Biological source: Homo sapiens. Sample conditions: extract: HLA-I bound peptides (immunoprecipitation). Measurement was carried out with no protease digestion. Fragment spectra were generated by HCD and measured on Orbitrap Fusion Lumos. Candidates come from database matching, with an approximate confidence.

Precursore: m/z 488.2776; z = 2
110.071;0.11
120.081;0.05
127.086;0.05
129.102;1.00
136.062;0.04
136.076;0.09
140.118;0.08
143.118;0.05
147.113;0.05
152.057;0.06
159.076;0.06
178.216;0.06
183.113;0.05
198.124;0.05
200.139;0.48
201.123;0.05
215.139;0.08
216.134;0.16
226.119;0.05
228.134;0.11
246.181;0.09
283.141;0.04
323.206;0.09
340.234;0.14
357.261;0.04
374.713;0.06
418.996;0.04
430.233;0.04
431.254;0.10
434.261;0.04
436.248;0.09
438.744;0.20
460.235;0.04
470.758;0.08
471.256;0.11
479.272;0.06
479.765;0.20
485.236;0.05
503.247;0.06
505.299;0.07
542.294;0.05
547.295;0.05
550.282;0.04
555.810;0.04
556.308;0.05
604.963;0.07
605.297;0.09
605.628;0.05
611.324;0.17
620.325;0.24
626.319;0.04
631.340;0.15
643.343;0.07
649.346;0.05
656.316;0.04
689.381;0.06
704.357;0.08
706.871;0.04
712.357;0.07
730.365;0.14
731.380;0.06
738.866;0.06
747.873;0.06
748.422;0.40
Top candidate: NLKDATSKV (0.99)
Modified residues: none
Molecular formula: C41H74N12O15
Calculated mass: 974.5397 Da
Error: +1.0 ppm
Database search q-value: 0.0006
Source protein: ATP synthase F(1) complex subunit beta, mitochondrial (ATP5F1B, P06576)
Protein positions: 257-265
Fragment ions: 200.139 = a2 | 228.134 = b2 | 246.181 = y2 | 374.713 = y7²⁺ | 431.254 = y8²⁺ | 434.261 = y4 | 471.256 = b4 | 479.272 = precursor-H2O²⁺ | 479.765 = precursor-NH3²⁺ | 505.299 = y5 | 542.294 = b5 | 620.325 = y6 | 626.319 = b6-NH3 | 643.343 = b6 | 712.357 = b7-H2O | 730.365 = b7 | 748.422 = y7